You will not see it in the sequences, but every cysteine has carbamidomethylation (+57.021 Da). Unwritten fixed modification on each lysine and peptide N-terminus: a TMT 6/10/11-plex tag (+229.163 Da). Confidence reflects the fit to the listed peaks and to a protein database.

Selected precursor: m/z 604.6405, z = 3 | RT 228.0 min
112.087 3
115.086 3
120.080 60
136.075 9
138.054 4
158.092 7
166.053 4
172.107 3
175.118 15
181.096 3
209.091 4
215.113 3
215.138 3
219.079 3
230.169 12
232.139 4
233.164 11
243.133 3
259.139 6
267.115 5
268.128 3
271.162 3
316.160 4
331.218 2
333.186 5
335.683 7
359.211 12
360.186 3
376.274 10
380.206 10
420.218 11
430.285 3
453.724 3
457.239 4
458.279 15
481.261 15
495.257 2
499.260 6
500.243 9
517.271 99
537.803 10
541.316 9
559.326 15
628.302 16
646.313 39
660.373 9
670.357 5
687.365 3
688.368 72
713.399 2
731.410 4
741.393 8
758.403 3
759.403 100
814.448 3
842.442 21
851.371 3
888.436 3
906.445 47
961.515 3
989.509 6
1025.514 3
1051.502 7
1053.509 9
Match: EVTEAM[+15.9949]FIEPSTGR
Reliability: 0.99
Modified residues: oxidation on M6
Error: +1.2 ppm
Cleavages seen: 13 of 13
Taxon: Chlamydomonas reinhardtii
Order taken from the database: none
Fragment matches: 759.403 -> b5, 517.271 -> y5, 688.368 -> b4, 120.080 -> imm. F, 906.445 -> b6, 646.313 -> y6, 842.442 -> b6-CH4SO, 628.302 -> y6-H2O, 458.279 -> b2, 175.118 -> y1, 559.326 -> b3, 230.169 -> tag ion, 359.211 -> b1, 420.218 -> y4, 1053.509 -> b7, 500.243 -> y5-NH3, 660.373 -> a4, 541.316 -> b3-H2O, 741.393 -> b5-H2O, 158.092 -> y1-NH3, 989.509 -> b7-CH4SO, 259.139 -> y5 2+, 499.260 -> y5-H2O, 670.357 -> b4-H2O, 333.186 -> y3, 316.160 -> y3-NH3, 731.410 -> a5, 232.139 -> y2, 112.087 -> imm. R-NH3, 215.113 -> y2-NH3, 219.079 -> internal AM[+15.9949], 430.285 -> a2, 215.138 -> internal IE-CO, 888.436 -> b6-H2O, 243.133 -> internal IE, 1025.514 -> a7, 331.218 -> a1

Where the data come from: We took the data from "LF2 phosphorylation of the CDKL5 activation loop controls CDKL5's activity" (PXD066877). Sample: Chlamydomonas reinhardtii. Recorded for this sample: method: TMT 6-plex, Q Exactive Plus. Proteins were digested with trypsin. The fragmentation method was HCD.